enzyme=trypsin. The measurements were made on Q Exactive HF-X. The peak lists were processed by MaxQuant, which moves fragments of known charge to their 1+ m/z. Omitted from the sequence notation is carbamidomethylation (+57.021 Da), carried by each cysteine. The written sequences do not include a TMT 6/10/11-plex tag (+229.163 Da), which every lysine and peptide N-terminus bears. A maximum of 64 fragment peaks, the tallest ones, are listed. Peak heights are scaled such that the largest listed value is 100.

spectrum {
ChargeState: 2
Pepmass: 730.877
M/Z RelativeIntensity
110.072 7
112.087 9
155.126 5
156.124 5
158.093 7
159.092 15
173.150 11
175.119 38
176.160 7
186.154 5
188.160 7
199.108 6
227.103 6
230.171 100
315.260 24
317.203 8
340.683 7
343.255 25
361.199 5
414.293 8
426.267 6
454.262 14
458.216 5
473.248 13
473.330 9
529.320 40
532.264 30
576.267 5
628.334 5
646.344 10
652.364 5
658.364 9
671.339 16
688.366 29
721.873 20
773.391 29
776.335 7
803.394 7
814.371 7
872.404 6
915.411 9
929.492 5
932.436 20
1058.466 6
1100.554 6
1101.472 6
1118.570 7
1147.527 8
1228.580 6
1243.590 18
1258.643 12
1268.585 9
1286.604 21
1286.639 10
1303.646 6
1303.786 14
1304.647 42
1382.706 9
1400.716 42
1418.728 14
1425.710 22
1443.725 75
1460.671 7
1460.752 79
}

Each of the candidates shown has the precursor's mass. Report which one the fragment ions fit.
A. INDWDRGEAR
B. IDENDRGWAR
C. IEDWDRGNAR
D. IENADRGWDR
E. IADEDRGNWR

Chosen: E (IADEDRGNWR).

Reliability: 0.99
Labelled peaks:
y(1): 175.12
y(2): 361.20
y(4): 532.26
y(5): 688.37
y(6): 803.39
y(7): 932.44
b(1): 343.26
b(2): 414.29
b(3): 529.32
b(4): 658.36
b(5): 773.39
b(6): 929.49
b(8): 1100.55
b(9): 1286.64
y(1)-NH3: 158.09
y(3)-NH3: 458.22
y(5)-NH3: 671.34
y(7)-NH3: 915.41
y(9)-NH3: 1101.47
a(1): 315.26
a(9): 1258.64
parent-H2O^2: 721.87
parent: 1460.75
imm. R-NH3: 112.09
imm. W: 159.09
cleaved tag: 230.17